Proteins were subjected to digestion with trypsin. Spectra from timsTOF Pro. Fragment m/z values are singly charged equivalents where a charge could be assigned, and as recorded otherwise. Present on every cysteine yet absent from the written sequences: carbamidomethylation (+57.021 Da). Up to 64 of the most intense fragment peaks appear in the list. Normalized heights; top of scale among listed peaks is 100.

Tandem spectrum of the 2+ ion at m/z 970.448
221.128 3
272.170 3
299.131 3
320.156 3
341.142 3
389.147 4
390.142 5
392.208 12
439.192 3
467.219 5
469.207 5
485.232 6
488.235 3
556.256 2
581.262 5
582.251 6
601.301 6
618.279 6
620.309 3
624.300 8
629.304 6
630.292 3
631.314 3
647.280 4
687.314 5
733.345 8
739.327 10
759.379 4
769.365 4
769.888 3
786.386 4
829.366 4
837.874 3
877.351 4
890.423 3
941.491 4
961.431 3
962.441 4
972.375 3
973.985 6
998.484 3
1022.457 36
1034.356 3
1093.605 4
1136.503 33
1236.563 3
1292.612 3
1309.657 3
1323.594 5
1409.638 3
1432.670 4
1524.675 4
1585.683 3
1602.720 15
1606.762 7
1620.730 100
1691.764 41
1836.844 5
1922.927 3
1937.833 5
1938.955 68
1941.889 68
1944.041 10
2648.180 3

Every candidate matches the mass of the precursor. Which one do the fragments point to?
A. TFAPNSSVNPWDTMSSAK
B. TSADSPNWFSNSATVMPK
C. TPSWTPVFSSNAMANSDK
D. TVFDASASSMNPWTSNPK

It's A: TFAPNSSVNPWDTMSSAK.

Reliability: near certain
What each peak is: 392.21 y4, 624.30 y6, 739.33 y7, 1022.46 y9, 1136.50 y10, 1409.64 y13, 1620.73 y15, 1691.76 y16, 320.16 b3, 618.28 b6, 1602.72 y15-H2O, 837.87 y16-NH3^2, 687.31 b7-H2O, 786.39 b8-H2O, 221.13 a2, 961.43 precursor-H2O^2, 485.23 int PNSSV